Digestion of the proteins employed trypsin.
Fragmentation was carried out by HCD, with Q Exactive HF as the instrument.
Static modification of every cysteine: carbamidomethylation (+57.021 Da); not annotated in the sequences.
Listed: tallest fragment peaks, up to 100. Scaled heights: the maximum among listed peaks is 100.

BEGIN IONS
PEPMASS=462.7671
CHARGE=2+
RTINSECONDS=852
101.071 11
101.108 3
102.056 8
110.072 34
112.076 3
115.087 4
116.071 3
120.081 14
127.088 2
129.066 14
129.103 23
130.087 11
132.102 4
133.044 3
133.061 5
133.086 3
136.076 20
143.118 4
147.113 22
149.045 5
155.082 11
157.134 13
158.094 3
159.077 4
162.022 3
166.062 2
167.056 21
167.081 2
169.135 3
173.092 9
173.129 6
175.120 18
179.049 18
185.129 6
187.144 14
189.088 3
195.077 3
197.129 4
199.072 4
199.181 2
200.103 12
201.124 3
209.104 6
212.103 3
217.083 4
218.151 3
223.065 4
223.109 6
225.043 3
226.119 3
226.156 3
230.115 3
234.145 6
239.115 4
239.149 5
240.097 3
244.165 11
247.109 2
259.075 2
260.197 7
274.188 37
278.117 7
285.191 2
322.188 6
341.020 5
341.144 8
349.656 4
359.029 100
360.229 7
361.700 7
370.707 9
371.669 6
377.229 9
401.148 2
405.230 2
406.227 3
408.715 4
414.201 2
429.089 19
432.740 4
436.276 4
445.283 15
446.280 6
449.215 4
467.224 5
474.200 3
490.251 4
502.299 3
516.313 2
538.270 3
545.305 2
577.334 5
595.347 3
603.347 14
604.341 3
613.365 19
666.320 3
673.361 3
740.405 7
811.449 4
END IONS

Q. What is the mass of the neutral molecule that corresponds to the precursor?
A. It is 923.520 Da, since (m/z − 1.00728) × 2 gives that value.

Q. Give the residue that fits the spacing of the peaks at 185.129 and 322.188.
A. Observed difference: 137.059. Matching residue: histidine (H). Residue mass: 137.059.

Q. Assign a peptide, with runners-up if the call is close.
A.
1. IAHTLDVR - confident, 98%

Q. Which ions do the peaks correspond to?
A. 175.120 y1 | 274.188 y2 | 502.299 y4 | 603.347 y5 | 740.405 y6 | 370.707 y6²⁺ | 811.449 y7 | 406.227 y7²⁺ | 185.129 b2 | 322.188 b3 | 158.094 y1-NH3 | 361.700 y6-H2O²⁺ | 157.134 a2 | 467.224 internal HTLD | 110.072 imm H